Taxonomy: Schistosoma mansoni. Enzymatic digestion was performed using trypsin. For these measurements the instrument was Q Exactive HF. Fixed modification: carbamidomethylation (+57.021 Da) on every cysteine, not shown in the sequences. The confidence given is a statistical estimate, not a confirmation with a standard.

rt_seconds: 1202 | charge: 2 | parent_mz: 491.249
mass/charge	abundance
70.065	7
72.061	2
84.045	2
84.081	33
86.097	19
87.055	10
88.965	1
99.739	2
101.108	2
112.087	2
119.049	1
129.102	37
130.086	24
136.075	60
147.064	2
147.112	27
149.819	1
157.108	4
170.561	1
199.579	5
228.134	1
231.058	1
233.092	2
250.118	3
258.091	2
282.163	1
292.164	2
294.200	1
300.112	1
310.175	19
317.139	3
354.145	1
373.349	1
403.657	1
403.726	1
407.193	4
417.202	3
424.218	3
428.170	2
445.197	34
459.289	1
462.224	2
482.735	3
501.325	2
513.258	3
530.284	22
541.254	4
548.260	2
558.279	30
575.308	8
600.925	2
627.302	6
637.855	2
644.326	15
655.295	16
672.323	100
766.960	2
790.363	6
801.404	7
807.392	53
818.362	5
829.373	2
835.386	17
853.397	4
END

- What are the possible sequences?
  #1 RCQLNYK: confident

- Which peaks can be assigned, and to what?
  672.32 is b5 | 136.08 is imm. Y | 807.39 is a6 | 129.10 is y1-H2O | 445.20 is b3 | 84.08 is imm. K-NH3 | 558.28 is b4 | 147.11 is y1 | 130.09 is y1-NH3 | 530.28 is a4 | 310.18 is y2 | 86.10 is imm. L/I | 835.39 is b6 | 655.30 is b5-NH3 | 644.33 is a5 | 87.06 is imm. N | 818.36 is b6-NH3 | 407.19 is y3-NH3 | 541.25 is b4-NH3 | 424.22 is y3 | 317.14 is b2 | 482.74 is parent-NH3++ | 417.20 is a3 | 101.11 is imm. K | 292.16 is y2-H2O | 84.05 is imm. Q-NH3 | 112.09 is imm. R-NH3 | 428.17 is b3-NH3 | 228.13 is internal LN | 300.11 is b2-NH3

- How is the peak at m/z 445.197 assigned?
  That peak, m/z 445.197, is b3: the first 3 residues (RCQ), charge 1+.

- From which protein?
  Uncharacterized protein (c15790_g1_i1, A0A146MG53), residues 99 to 105.

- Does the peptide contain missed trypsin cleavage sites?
  1: after R1.